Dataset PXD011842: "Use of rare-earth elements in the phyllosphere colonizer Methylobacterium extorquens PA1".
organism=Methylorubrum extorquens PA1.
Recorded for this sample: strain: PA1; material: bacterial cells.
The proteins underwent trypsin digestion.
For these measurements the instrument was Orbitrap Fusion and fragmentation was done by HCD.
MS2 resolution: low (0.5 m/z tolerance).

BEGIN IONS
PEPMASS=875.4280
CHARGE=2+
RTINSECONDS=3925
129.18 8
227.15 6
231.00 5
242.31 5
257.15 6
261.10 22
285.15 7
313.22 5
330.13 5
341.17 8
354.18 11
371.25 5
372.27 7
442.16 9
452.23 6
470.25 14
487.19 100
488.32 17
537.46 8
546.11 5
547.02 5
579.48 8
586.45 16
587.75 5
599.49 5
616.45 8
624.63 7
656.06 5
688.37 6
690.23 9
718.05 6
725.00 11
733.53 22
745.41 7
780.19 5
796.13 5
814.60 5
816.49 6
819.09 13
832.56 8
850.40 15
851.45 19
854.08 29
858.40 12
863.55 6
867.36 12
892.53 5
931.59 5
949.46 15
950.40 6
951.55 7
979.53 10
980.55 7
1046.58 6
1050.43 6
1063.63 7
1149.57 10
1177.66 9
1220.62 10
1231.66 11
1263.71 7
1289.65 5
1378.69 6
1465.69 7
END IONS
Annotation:
* 129.18 = y1-H2O
* 257.15 = a3
* 261.10 = y2
* 285.15 = b3
* 354.18 = b4-H2O
* 470.25 = y4-NH3
* 487.19 = y4
* 488.32 = y4 13C
* 586.45 = y5
* 587.75 = y10++
* 616.45 = y11++
* 690.23 = y12++
* 733.53 = y13++
* 816.49 = y7
* 867.36 = precursor-NH3++
* 931.59 = y8
* 1046.58 = y9
* 1231.66 = y11
* 1263.71 = b12
* 1378.69 = y12
* 1465.69 = y13
Plausible peptides:
- (carb)-AGISFGKDDMVVPENK (85%)
- other (15%)
Modifications: carbamylation on the N-terminus
Molecular formula: C75H120N20O26S
Calculated monoisotopic mass: 1748.8403 Da
Precursor mass error: +0.6 ppm
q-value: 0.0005
From protein: DNA-directed RNA polymerase subunit beta' (rpoC, A9W8N9)
Protein's organism: Methylorubrum extorquens